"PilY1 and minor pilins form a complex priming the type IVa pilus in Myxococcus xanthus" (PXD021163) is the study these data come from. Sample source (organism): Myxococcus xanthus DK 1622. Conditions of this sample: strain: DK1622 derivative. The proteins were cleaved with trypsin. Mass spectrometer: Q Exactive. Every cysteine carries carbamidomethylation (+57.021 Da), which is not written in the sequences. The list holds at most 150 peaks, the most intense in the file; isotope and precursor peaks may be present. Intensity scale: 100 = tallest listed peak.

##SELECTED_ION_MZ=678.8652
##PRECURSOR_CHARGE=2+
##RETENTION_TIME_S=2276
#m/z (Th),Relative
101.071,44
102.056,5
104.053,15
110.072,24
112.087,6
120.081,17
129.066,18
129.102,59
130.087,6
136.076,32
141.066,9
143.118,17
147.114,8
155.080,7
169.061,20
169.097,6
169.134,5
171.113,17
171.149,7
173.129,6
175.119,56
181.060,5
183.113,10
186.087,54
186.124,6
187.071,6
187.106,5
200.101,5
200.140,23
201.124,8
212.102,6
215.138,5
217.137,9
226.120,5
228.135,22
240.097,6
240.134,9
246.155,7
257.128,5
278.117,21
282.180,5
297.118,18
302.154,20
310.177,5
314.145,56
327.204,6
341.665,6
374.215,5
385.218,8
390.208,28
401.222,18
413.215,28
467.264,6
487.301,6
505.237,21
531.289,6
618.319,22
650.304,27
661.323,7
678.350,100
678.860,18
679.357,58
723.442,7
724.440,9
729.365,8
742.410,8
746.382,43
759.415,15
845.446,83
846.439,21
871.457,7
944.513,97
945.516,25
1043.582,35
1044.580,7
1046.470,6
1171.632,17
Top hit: GQQVVVQLDTNR [99%]
PTMs: none; Theoretical neutral mass: 1355.7157 Da; Error: +0.1 ppm; Protein match: Peptidase C39 domain-containing protein (MXAN_0115, Q1DG25); Taxon: Myxococcus xanthus; Precursor neutral mass: 1355.716 Da; Stretches of unproven order: G1-Q2, T10-N11
Peaks accounted for: 175.12 y1, 390.21 y3, 505.24 y4, 618.32 y5, 746.38 y6, 845.45 y7, 944.51 y8, 1043.58 y9, 1171.63 y10, 186.09 b2, 314.15 b3, 413.22 b4, 169.06 b2-NH3, 297.12 b3-NH3, 385.22 a4, 678.86 prec 2+, 200.14 int(QV-CO), 228.14 int(QV), 327.20 int(QVV), 101.07 Q immonium, 112.09 R-NH3 immonium, 945.52 y8 isotope, 1044.58 y9 isotope